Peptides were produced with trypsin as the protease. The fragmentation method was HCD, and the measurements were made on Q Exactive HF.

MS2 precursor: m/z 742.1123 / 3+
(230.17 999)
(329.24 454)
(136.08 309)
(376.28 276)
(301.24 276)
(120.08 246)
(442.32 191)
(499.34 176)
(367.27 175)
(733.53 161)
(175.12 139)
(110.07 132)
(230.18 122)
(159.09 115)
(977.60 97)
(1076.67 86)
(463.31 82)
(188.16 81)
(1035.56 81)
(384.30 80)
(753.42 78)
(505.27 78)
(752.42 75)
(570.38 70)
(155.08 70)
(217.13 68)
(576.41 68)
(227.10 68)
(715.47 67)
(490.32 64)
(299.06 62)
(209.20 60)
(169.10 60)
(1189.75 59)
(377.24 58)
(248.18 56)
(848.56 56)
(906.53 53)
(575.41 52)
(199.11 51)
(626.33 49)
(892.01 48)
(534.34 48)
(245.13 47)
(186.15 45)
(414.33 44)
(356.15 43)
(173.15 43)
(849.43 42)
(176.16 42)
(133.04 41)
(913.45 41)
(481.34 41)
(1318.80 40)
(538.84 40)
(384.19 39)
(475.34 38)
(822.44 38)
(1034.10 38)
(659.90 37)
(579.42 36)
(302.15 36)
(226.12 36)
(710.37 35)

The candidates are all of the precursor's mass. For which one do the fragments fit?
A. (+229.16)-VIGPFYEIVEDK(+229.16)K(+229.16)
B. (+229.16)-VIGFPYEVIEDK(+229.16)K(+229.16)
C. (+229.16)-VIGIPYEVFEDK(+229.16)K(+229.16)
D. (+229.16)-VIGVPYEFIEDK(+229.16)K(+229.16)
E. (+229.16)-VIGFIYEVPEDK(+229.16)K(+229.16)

(+229.16)-VIGPFYEIVEDK(+229.16)K(+229.16), listed as A.

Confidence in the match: confident, 99%
Matched peaks: cleaved tag 230.17, b1 329.24, imm Y 136.08, y1 376.28, a1 301.24, imm F 120.08, b2 442.32, b3 499.34, y2 2+ 367.27, y2 733.53, y4 977.60, y5 1076.67, b7 1035.56, internal GP 155.08, internal PF-CO 217.13, y6 1189.75, y3 848.56, b6 906.53, y11 2+ 892.01, internal PF 245.13, a2 414.33, y7 1318.80, y5 2+ 538.84, y7 2+ 659.90, internal GPF 302.15